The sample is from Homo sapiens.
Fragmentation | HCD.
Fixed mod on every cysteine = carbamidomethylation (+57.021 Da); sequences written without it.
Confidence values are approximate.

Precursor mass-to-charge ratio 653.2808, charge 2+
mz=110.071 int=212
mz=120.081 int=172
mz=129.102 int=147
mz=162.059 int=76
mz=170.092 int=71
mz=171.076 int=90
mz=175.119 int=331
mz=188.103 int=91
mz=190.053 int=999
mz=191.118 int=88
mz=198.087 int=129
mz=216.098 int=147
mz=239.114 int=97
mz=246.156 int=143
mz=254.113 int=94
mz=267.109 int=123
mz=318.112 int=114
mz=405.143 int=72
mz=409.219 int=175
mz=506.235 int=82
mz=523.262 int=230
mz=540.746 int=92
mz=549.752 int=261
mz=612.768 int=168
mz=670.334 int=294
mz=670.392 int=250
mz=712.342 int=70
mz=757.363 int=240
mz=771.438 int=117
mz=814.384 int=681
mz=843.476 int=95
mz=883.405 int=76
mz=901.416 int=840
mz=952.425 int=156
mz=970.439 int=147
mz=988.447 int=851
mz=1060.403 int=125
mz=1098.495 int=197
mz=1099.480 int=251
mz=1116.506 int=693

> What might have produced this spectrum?
* [Acetyl]-M[Oxidation]QSSGSFNYAR (prob. 99%)

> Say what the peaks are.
[(120.081, "imm. F"), (162.059, "a1"), (175.119, "y1"), (188.103, "int. QS-28"), (190.053, "b1"), (198.087, "int. QS-18"), (216.098, "int. QS"), (246.156, "y2"), (254.113, "b2-64"), (318.112, "b2"), (405.143, "b3"), (409.219, "y3"), (506.235, "y4-17"), (523.262, "y4"), (549.752, "y10-18(2+)"), (670.334, "y5"), (757.363, "y6"), (814.384, "y7"), (883.405, "y8-18"), (901.416, "y8"), (970.439, "y9-18"), (988.447, "y9"), (1060.403, "b9"), (1098.495, "y10-18"), (1099.480, "y10-17"), (1116.506, "y10")]